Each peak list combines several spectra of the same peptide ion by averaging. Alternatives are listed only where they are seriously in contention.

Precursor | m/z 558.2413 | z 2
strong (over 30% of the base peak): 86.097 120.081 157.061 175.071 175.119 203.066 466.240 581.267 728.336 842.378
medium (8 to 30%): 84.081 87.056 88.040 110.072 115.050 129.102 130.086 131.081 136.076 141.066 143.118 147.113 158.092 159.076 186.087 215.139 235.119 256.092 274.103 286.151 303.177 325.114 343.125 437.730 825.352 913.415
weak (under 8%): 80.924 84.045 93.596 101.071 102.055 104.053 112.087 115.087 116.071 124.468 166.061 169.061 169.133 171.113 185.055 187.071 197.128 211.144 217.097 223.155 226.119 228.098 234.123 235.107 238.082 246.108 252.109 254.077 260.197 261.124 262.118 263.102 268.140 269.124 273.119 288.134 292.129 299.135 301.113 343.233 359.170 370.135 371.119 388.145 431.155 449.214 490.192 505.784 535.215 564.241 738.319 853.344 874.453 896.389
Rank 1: SDANFDYQR (99%)
Theoretical neutral mass: 1114.4680 Da
Stretches of unproven order: S1-D2
Peak assignments: 175.119 is y1; 303.177 is y2; 466.240 is y3; 581.267 is y4; 728.336 is y5; 842.378 is y6; 913.415 is y7; 203.066 is b2; 274.103 is b3; 388.145 is b4; 535.215 is b5; 158.092 is y1-NH3; 286.151 is y2-NH3; 449.214 is y3-NH3; 564.241 is y4-NH3; 825.352 is y6-NH3; 896.389 is y7-NH3; 185.055 is b2-H2O; 256.092 is b3-H2O; 370.135 is b4-H2O; 371.119 is b4-NH3; 175.071 is a2; 246.108 is a3; 159.076 is int DA-CO; 186.087 is int AN; 187.071 is int DA; 234.123 is int NF-CO; 235.107 is int FD-CO; 262.118 is int NF; 263.102 is int FD; 292.129 is int YQ; 301.113 is int DAN; 84.045 is immonium Q-NH3; 87.056 is immonium N; 88.040 is immonium D; 101.071 is immonium Q; 112.087 is immonium R-NH3; 120.081 is immonium F; 136.076 is immonium Y

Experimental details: This sample is of Escherichia coli origin. MS2 fragmentation method: HCD.